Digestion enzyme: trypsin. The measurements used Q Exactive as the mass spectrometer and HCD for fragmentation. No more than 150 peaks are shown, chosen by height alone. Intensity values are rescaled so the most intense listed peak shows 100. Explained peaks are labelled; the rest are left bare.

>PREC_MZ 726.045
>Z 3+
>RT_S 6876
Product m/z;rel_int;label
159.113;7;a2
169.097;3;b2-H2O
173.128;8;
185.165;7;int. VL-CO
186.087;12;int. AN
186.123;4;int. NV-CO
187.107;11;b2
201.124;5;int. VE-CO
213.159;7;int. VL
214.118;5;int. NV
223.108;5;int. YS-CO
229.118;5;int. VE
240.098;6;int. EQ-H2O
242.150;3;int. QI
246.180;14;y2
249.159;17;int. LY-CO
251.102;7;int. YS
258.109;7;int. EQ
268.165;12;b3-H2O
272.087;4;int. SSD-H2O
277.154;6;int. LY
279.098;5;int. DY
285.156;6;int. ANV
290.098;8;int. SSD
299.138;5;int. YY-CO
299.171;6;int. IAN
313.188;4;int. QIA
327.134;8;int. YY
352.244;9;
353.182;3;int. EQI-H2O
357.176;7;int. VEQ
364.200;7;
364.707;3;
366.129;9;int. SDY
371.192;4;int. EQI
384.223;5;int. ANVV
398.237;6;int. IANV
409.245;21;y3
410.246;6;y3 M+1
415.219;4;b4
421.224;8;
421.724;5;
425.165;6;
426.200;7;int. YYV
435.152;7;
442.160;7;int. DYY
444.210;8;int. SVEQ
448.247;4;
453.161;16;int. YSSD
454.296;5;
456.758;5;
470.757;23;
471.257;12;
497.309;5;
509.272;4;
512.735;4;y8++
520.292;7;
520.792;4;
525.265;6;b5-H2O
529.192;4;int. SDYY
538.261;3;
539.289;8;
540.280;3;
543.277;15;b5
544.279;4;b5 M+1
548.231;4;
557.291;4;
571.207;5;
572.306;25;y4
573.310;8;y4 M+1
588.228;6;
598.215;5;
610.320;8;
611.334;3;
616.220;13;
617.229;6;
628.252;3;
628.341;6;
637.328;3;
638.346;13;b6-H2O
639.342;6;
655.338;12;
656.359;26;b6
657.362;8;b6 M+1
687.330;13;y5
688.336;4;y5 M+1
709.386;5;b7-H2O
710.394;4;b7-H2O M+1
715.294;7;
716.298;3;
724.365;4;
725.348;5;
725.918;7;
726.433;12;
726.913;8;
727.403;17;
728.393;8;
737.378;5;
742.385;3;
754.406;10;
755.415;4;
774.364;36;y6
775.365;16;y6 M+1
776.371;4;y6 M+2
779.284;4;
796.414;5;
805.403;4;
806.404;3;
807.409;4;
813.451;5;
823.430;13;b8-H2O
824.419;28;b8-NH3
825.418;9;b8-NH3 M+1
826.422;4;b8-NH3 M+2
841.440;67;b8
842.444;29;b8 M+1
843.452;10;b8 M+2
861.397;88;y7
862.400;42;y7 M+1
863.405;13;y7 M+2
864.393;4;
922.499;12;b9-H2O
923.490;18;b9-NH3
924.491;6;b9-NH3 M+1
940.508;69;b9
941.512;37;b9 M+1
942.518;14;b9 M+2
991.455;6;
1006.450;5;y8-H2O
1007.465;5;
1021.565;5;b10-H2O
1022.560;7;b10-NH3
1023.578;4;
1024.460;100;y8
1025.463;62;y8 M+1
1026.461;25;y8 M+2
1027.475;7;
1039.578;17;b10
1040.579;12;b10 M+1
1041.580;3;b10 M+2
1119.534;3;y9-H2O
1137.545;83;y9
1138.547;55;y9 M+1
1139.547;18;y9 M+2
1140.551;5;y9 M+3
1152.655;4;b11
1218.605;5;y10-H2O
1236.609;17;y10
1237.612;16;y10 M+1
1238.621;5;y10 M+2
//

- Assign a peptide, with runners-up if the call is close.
  VSVEQIANVVLYSSDYYVK, very strong

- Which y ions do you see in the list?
  y2, y3, y4, y5, y6, y7, y8, y9 and y10.

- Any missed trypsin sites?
  No missed cleavages.

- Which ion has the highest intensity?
  Ion y8 is the peak at m/z 1024.460: the last 8 residues (YSSDYYVK), charge 1+.

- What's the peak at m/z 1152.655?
  m/z 1152.655, ion b11, the first 11 residues (VSVEQIANVVL), charge 1+.